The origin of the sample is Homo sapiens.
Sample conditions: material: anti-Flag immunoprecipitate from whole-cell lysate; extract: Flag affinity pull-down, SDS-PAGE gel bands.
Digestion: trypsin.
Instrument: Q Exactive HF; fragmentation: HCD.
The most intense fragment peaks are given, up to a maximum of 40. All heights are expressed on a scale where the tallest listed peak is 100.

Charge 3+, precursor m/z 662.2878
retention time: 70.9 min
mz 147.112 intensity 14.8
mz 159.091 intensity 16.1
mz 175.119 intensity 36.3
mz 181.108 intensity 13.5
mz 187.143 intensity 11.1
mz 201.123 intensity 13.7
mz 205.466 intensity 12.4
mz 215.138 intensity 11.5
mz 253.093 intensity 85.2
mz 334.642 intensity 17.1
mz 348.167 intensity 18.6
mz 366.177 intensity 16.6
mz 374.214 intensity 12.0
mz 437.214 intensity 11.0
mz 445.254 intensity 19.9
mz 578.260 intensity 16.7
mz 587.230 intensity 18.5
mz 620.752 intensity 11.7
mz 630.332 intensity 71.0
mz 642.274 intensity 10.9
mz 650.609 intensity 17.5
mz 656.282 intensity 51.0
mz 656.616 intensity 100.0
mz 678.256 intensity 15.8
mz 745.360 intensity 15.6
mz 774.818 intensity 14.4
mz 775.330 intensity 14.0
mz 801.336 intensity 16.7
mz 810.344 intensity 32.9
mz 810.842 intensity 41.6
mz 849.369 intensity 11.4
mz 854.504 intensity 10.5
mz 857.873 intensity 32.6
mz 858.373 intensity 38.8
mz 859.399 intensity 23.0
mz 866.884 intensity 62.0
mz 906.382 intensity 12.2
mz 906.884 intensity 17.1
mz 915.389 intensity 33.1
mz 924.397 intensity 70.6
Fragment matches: 175.119 y1 +R; 374.214 y4 +GAA; 445.254 y5 +A; 630.332 y7 +GQ; 745.360 y8 +D; 859.399 y9 +N; 774.818 y14^2; 810.344 y15^2 +A; 866.884 y16^2 +I; 578.260 y16^3; 924.397 y17^2 +D; 253.093 b2 +HD; 366.177 b3 +I; 437.214 b4 +A; 620.752 b10^2; 801.336 y15-H2O^2; 857.873 y16-H2O^2; 858.373 y16-NH3^2; 915.389 y17-H2O^2; 348.167 b3-H2O; 656.282 precursor-H2O^3; 656.616 precursor-NH3^3; 810.842 y15^2 13C
Candidate peptides:
- HDIAFVEFENDGQAGAAR + a calcium ion in place of two protons (+37.947 Da) (site open), probability 90%
Protein match: U2 small nuclear ribonucleoprotein B'' (SNRPB2, P08579) | Location: 187-204 | Species: Homo sapiens | Neutral mass: 1983.842 Da